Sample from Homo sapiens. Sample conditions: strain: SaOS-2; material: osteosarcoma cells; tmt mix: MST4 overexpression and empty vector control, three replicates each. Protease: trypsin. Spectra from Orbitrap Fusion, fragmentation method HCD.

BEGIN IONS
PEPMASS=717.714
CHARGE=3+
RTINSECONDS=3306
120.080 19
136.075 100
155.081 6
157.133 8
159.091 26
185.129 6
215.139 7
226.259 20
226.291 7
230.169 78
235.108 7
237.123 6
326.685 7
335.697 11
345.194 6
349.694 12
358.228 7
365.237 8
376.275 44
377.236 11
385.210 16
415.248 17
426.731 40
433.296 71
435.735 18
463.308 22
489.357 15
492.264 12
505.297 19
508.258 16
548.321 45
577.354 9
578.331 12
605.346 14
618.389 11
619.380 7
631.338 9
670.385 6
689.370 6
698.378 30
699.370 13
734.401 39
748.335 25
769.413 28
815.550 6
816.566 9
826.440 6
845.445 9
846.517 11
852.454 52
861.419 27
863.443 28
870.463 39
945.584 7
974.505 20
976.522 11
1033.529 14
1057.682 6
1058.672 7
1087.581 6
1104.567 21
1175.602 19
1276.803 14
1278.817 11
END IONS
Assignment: (tmt)-QGPWATYAAIEWDGK(tmt) (prob. 0.99)
Modifications: a TMT 6/10/11-plex tag on the N-terminus and a TMT 6/10/11-plex tag on K15 | Explained intensity: 58% | Cleavages seen: 13 of 14 | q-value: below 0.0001 | Protein: Structural maintenance of chromosomes flexible hinge domain-containing protein 1 (SMCHD1, A6NHR9) | Organism: Homo sapiens | Neutral mass: 2150.120 Da | Residues the ladder does not order: P3-W4
Assignments:
- imm(Y), 136.08
- int(GP), 155.08
- int(AI-CO), 157.13
- imm(W), 159.09
- int(AI), 185.13
- cleaved tag, 230.17
- int(YA), 235.11
- b1, 358.23
- y1, 376.28
- b2, 415.25
- y2, 433.30
- y3, 548.32
- a4, 670.39
- b4, 698.38
- y4, 734.40
- b5, 769.41
- b6-H2O, 852.45
- y5, 863.44
- b6, 870.46
- y6, 976.52
- b7, 1033.53
- b8, 1104.57
- b9, 1175.60